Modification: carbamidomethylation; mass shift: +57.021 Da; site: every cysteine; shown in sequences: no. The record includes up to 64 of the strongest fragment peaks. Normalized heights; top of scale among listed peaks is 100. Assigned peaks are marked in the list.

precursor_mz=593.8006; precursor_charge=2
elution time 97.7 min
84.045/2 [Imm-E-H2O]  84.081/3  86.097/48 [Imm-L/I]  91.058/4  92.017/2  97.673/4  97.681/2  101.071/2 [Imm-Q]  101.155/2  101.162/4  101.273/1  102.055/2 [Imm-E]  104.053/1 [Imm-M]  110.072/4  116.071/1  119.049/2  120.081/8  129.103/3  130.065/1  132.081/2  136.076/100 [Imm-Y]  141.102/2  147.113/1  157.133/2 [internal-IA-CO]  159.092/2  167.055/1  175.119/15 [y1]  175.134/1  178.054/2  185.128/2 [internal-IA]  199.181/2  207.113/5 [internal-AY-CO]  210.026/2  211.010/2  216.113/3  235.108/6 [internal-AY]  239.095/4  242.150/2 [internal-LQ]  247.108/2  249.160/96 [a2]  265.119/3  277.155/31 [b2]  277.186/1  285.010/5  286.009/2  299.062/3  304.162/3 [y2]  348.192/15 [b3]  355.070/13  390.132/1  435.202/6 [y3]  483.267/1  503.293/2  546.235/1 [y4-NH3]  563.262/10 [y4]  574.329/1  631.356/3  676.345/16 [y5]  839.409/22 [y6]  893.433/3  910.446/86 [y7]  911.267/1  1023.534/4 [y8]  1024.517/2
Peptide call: YIAYLQMER [high]
Molecular formula: C54H83N13O15S; Matched intensity: 82%; Protein's organism: Leishmania tarentolae; Precursor neutral mass: 1185.587 Da; Order not shown by the fragments: none

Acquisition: Organisms in this study: Leishmania tarentolae and Trypanosoma cruzi cruzi. The enzyme used for digestion was trypsin. Instrument = Q Exactive; fragmentation = HCD.